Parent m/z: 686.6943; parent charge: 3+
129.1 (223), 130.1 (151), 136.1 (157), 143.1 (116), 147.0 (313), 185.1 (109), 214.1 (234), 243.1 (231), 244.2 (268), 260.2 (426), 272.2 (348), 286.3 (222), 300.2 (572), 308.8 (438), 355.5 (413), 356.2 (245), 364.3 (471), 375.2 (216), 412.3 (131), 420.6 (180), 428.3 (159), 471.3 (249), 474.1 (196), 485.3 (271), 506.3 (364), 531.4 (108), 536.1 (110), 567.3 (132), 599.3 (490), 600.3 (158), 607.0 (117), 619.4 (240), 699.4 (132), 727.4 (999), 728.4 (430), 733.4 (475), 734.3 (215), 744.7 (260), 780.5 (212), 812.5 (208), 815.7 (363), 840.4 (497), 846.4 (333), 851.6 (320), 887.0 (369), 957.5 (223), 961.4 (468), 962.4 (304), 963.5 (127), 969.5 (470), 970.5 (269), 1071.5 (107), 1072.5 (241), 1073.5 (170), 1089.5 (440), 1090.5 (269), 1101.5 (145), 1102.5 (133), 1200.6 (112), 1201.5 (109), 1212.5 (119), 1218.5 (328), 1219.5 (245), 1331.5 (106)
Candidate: IRSNQQLEQDLNIMDIK (near certain, 99%)
Modifications: none | Matched intensity: 69% | Cleavages seen: 15 of 16 | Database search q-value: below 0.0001 | From protein: Ras GTPase-activating-like protein IQGAP3 (IQGAP3, Q86VI3) | Protein's organism: Homo sapiens | Precursor neutral mass: 2057.061 Da
Marked peaks:
ion	m/z
y1-H2O	129.1
b2^2+	136.1
y1	147.0
y2-NH3	243.1
y2	260.2
b5^2+	300.2
b6^2+	364.3
y3	375.2
b7^2+	420.6
b4	471.3
b8^2+	485.3
y4	506.3
b5	599.3
b5 isotope	600.3
b10^2+	607.0
y5	619.4
a6	699.4
b6	727.4
b6 isotope	728.4
y6	733.4
y6 isotope	734.3
a7	812.5
b7	840.4
y7	846.4
y14^2+	851.6
y8	961.4
y8 isotope	962.4
b8	969.5
b8 isotope	970.5
y9-H2O	1071.5
y9-NH3	1072.5
y9-NH3 isotope	1073.5
y9	1089.5
y9 isotope	1090.5
y10-H2O	1200.6
b10	1212.5
y10	1218.5
y10 isotope	1219.5
y11	1331.5

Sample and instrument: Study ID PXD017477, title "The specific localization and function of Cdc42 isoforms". Source organism: Homo sapiens. GFP-Trap pull-down from transfected HEK cell lysates, on-bead trypsin/LysC digestion, C18 StageTip desalting; nanoLC C18 50 cm, 100 min gradient, Orbitrap Fusion with HCD and ion-trap MS/MS; Sequest HT/Proteome Discoverer search results (.msf). Sample conditions: strain: HEK; material: cell lysate; extract: GFP-Trap immunoprecipitation, on-bead trypsin/LysC digest; time: 2 days after transfection. Cleavage enzyme: trypsin. Recorded with HCD fragmentation (instrument: Orbitrap Fusion). The fragment scans are low resolution (about ±0.5 m/z).